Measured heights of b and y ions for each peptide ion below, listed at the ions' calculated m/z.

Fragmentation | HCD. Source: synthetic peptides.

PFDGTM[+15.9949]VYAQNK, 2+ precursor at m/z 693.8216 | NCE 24
147.113 | 19.2 y1+
245.128 | 59.4 b2+
261.156 | 43.1 y2+
360.155 | 39.3 b3+
460.251 | 35.1 y4+
623.315 | 44.8 y5+
645.295 | 43.5 y11++
869.419 | 31.8 y7+
927.392 | 32.7 b8+
1027.488 | 35.1 y9+
1142.515 | 100.0 y10+

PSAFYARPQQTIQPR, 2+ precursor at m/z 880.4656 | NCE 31
175.119 | 12.4 y1+
185.092 | 5.4 b2+
256.129 | 16.3 b3+
272.172 | 28.7 y2+
400.230 | 10.7 y3+
403.198 | 14.4 b4+
513.314 | 5.8 y4+
562.320 | 5.5 y9++
566.261 | 9.6 b5+
573.788 | 5.5 b10++
597.839 | 4.9 y10++
614.362 | 7.5 y5+
624.312 | 19.3 b11++
637.298 | 7.2 b6+
679.370 | 6.9 y11++
680.854 | 6.0 b12++
744.883 | 12.3 b13++
752.905 | 5.2 y12++
788.423 | 6.8 y13++
793.399 | 39.4 b7+
793.410 | 39.4 b14++
831.939 | 7.1 y14++
967.532 | 100.0 y8+
1146.569 | 7.6 b10+
1247.617 | 7.5 b11+
1360.701 | 21.4 b12+
1488.759 | 45.7 b13+

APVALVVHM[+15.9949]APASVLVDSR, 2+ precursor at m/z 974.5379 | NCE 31
169.097 | 23.4 b2+
175.119 | 33.6 y1+
262.151 | 100.0 y2+
268.166 | 40.0 b3+
339.203 | 40.6 b4+
452.287 | 62.2 b5+
551.355 | 81.8 b6+
649.830 | 25.2 y12++
650.424 | 43.0 b7+
699.364 | 24.4 y13++
787.482 | 40.1 b8+
934.518 | 33.3 b9+
943.521 | 86.7 y9+
1005.555 | 28.8 b10+
1014.558 | 74.5 y10+
1161.593 | 44.0 y11+
1298.652 | 79.9 y12+
1397.721 | 66.3 y13+

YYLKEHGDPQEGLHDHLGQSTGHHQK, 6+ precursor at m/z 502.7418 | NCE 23
147.113 | 5.6 y1+
206.619 | 11.9 y3++
275.148 | 3.6 y4++
303.659 | 3.0 y5++
327.134 | 38.1 b2+
336.159 | 1.2 b8+++
354.183 | 2.3 y6++
364.856 | 25.6 y10+++
397.699 | 13.3 y7++
410.543 | 6.1 y11+++
411.196 | 13.7 b10+++
412.230 | 10.5 y3+
417.711 | 7.6 b6++
440.218 | 2.1 b3+
446.222 | 8.2 b7++
448.885 | 9.5 y12+++
454.210 | 10.6 b11+++
461.728 | 11.5 y8++
473.218 | 6.1 b12+++
490.239 | 59.7 y9++
494.571 | 50.2 y13+++
503.735 | 100.0 b8++
532.266 | 16.5 y14+++
546.781 | 5.4 y10++
549.289 | 1.6 y4+
551.273 | 70.4 y15+++
552.261 | 15.9 b9++
556.599 | 1.9 b14+++
594.287 | 39.4 y16+++
606.311 | 3.8 y5+
615.310 | 2.8 y11++
616.291 | 22.1 b10++
636.974 | 3.1 y17+++
640.627 | 23.5 b16+++
669.324 | 12.6 y18+++
672.824 | 2.8 y12++
680.812 | 9.3 b11++
697.329 | 1.8 b18+++
709.323 | 8.2 b12++
741.353 | 2.5 y13++
765.865 | 2.0 b13++
794.390 | 2.2 y7+
891.908 | 2.7 b15++
1006.463 | 3.9 b8+

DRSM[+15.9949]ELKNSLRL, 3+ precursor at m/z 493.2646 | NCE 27
132.102 | 4.4 y1+
253.605 | 1.5 b4++
272.135 | 2.9 b2+
288.203 | 2.3 y2+
301.685 | 3.8 y5++
318.126 | 9.5 b5++
359.167 | 0.9 b3+
365.732 | 22.5 y6++
374.668 | 1.1 b6++
401.287 | 7.3 y3+
422.274 | 53.8 y7++
438.716 | 2.5 b7++
488.319 | 26.5 y4+
495.737 | 9.7 b8++
506.203 | 6.1 b4+
539.253 | 2.2 b9++
595.795 | 1.1 b10++
602.362 | 100.0 y5+
603.829 | 6.1 y10++
635.245 | 55.8 b5+
730.457 | 21.8 y6+
748.329 | 37.6 b6+
843.541 | 1.3 y7+
876.424 | 4.2 b7+

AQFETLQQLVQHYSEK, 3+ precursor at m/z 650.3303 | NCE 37
147.113 | 17.2 y1+
200.103 | 100.0 b2+
276.155 | 7.9 y2+
332.158 | 3.8 y5++
347.171 | 8.4 b3+
363.187 | 30.6 y3+
445.722 | 2.3 y7++
476.214 | 1.6 b4+
502.264 | 1.8 y8++
526.251 | 35.7 y4+
577.262 | 1.2 b5+
630.323 | 4.4 y10++
663.310 | 49.9 y5+
686.865 | 5.7 y11++
690.346 | 1.9 b6+
737.388 | 6.7 y12++
791.368 | 29.3 y6+
793.902 | 1.2 b13++
801.910 | 1.9 y13++
837.418 | 1.1 b14++
875.444 | 4.7 y14++
890.437 | 40.8 y7+
1003.521 | 32.0 y8+
1131.579 | 19.4 y9+
1259.638 | 12.0 y10+
1372.722 | 3.3 y11+
1473.770 | 4.9 y12+

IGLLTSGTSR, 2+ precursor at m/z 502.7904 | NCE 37
171.113 | 31.7 b2+
175.119 | 12.1 y1+
262.151 | 3.1 y2+
284.197 | 34.4 b3+
304.654 | 0.4 y6++
361.196 | 0.2 y7++
363.199 | 2.3 y3+
397.281 | 0.6 b4+
420.220 | 15.9 y4+
498.329 | 0.2 b5+
507.252 | 41.7 y5+
608.300 | 100.0 y6+
721.384 | 48.7 y7+
830.462 | 0.2 b9+
834.468 | 8.3 y8+
891.489 | 36.3 y9+

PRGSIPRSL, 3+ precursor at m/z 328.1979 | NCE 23
127.584 | 0.2 b2++
132.102 | 0.6 y1+
156.095 | 0.4 b3++
199.611 | 6.3 b4++
219.134 | 0.6 y2+
236.648 | 19.5 y4++
254.161 | 5.1 b2+
256.153 | 1.0 b5++
311.183 | 1.2 b3+
375.235 | 4.7 y3+
382.730 | 0.7 b7++
398.215 | 49.1 b4+
443.267 | 0.7 y8++
472.288 | 100.0 y4+
511.299 | 8.3 b5+
585.372 | 0.6 y5+

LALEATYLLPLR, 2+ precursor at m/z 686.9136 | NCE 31
175.119 | 38.9 y1+
185.128 | 73.3 b2+
298.213 | 33.5 b3+
385.256 | 73.2 y3+
427.255 | 13.4 b4+
498.340 | 43.9 y4+
611.424 | 49.0 y5+
762.403 | 9.4 b7+
774.487 | 52.5 y6+
875.535 | 74.2 y7+
946.572 | 100.0 y8+
1075.615 | 53.3 y9+
1188.699 | 21.2 y10+
1259.736 | 7.9 y11+

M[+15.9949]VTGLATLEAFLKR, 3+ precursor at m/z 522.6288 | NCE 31
175.119 | 10.6 y1+
208.653 | 0.5 y3++
247.111 | 30.1 b2+
282.187 | 3.9 y4++
303.214 | 7.7 y2+
317.705 | 10.4 y5++
348.159 | 9.7 b3+
382.227 | 8.5 y6++
405.180 | 2.1 b4+
416.298 | 9.9 y3+
438.769 | 12.5 y7++
489.293 | 22.2 y8++
518.264 | 2.8 b5+
524.811 | 43.1 y9++
563.366 | 21.8 y4+
581.353 | 13.2 y10++
589.301 | 4.0 b6+
609.864 | 37.9 y11++
634.404 | 36.0 y5+
660.388 | 100.0 y12++
690.349 | 4.1 b7+
709.922 | 9.8 y13++
763.446 | 40.6 y6+
803.433 | 0.9 b8+
876.530 | 17.1 y7+
977.578 | 16.5 y8+
1003.513 | 0.5 b10+
1048.615 | 10.9 y9+
1161.699 | 0.5 y10+
1218.720 | 0.7 y11+

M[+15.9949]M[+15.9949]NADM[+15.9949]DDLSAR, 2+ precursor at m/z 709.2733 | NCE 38
175.119 | 37.6 y1+
246.156 | 22.8 y2+
295.078 | 46.6 b2+
333.188 | 48.0 y3+
409.121 | 15.7 b3+
446.272 | 100.0 y4+
480.158 | 7.0 b4+
561.299 | 66.0 y5+
595.185 | 1.8 b5+
676.326 | 44.4 y6+
823.361 | 23.5 y7+
938.388 | 22.8 y8+
1009.425 | 17.1 y9+
1123.468 | 17.0 y10+